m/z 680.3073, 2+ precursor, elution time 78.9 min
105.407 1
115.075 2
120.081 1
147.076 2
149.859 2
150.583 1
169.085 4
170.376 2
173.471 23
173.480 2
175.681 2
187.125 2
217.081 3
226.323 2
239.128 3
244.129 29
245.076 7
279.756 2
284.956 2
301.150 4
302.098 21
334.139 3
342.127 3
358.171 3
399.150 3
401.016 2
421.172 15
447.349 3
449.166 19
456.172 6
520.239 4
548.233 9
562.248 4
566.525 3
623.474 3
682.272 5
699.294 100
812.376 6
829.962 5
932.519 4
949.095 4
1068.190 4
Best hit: DEGFVIPDEGGPQ (confidence 99%)
PTMs: none | Molecular formula: C59H86N14O23 | Calculated monoisotopic mass: 1358.5990 Da | Mass error: +0.8 ppm | Intensity explained: 75% | Cleavages seen: 9 of 12 | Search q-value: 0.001 | Protein match: Microtubule-associated protein RP/EB family member 1 (MAPRE1, Q15691) | Position in protein: 250-262 | Precursor neutral mass: 1358.600 Da
Annotation:
| m/z | ion |
|---|---|
| 120.081 | immonium F |
| 147.076 | y1 |
| 217.081 | a2 |
| 244.129 | y2 |
| 245.076 | b2 |
| 301.150 | y3 |
| 302.098 | b3 |
| 334.139 | internal EGF |
| 342.127 | internal PDE |
| 358.171 | y4 |
| 399.150 | internal PDEG |
| 421.172 | a4 |
| 449.166 | b4 |
| 456.172 | internal PDEGG |
| 520.239 | a5 |
| 548.233 | b5 |
| 682.272 | y7-NH3 |
| 699.294 | y7 |
| 812.376 | y8 |

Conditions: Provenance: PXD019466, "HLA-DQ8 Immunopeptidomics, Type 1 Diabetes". The biological source of the sample is Homo sapiens. Recorded for this sample: material: B lymphoblastoid cells (EBV-transformed), HLA-DQ8 immunopurified peptides; extract: anti-HLA-DQ immunoaffinity, acid elution. Undigested sample; no protease applied. Instrument of acquisition: Orbitrap Fusion.